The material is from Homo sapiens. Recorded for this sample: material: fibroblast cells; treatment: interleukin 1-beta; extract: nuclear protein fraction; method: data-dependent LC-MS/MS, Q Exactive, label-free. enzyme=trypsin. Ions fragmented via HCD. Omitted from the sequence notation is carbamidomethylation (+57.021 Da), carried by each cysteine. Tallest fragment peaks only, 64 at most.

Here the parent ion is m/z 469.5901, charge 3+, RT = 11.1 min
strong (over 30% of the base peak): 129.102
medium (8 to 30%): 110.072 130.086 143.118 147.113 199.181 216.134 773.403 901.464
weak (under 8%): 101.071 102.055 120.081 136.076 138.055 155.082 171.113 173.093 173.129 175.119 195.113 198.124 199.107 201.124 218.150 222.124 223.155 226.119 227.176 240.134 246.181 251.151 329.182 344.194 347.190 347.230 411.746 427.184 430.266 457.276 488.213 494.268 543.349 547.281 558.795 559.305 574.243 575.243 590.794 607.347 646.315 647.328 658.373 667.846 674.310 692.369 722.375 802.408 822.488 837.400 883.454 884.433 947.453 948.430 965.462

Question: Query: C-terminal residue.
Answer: Lysine (K)

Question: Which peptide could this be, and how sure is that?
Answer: IISKQDDLM(+15.99)TVK (0.99)

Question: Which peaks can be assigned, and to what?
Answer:
* 129.102 = y1-18
* 199.181 = a2
* 147.113 = y1
* 130.086 = y1-17
* 901.464 = y8-64
* 773.403 = y7-64
* 965.462 = y8
* 837.400 = y7
* 246.181 = y2
* 347.230 = y3
* 543.349 = y5-64
* 948.430 = y8-17
* 430.266 = y4-64
* 558.795 = y10-64^2+
* 494.268 = y4
* 607.347 = y5
* 590.794 = y10^2+
* 344.194 = internal SKQ
* 658.373 = y6-64
* 457.276 = internal ISKQ
* 722.375 = y6
* 227.176 = b2
* 547.281 = y9^2+
* 101.071 = Q immonium
* 947.453 = y8-18

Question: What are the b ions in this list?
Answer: b2.

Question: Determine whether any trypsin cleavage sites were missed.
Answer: Cleavage was missed after K4, for a total of 1.